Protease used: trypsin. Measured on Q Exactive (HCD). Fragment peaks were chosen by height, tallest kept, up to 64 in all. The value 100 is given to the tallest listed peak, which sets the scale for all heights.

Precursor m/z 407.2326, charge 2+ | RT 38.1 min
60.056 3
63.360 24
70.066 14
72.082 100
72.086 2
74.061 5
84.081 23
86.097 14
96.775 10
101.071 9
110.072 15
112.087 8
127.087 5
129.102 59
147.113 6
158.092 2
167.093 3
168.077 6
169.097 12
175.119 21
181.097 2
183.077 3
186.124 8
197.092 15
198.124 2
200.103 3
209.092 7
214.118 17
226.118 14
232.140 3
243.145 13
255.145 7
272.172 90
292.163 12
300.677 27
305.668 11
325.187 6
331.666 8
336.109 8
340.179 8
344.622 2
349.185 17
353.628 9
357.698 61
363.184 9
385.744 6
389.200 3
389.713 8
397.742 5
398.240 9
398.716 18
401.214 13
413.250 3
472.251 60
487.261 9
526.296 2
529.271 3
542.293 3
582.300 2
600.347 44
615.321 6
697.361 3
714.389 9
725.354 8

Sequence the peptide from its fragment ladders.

The precursor ion (m/z 407.2326, charge 2+) has a neutral mass of 812.451 Da.

The y ions, taken from the C-terminus, build up from water plus a proton (19.018):
y1 175.119: +156.101 = R
y2 272.172: +97.053 = P
y3 401.214: +129.042 = E
y4 472.251: +71.037 = A
y5 600.347: +128.096 = K
y6 714.389: +114.042 = N
Delta (MH+ - last y): 99.07 = V

b ladder (N-terminus first), start = proton (1.007):
b2 214.118: +213.111 = a gap, perhaps G + R, or N + V
b4 413.250: +199.132 = a gap, perhaps A + K
b5 542.293: +129.043 = E
Going from the last b ion to the whole peptide (MH+ minus water): 253.15 = a gap, perhaps P + R

The matching sequence is VNKAEPR, which has a calculated mass of 812.450 Da.

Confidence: 0.99
Ions assigned:
  175.12 y1
  272.17 y2
  401.21 y3
  472.25 y4
  600.35 y5
  300.68 y5^2
  714.39 y6
  357.70 y6^2
  214.12 b2
  413.25 b4
  542.29 b5
  158.09 y1-NH3
  255.15 y2-NH3
  292.16 y5-NH3^2
  697.36 y6-NH3
  349.19 y6-NH3^2
  197.09 b2-NH3
  325.19 b3-NH3
  198.12 b4-H2O^2
  186.12 a2
  398.72 precursor-NH3^2
  243.15 int. NK
  70.07 imm. P
  72.08 imm. V
  84.08 imm. K-NH3
  112.09 imm. R-NH3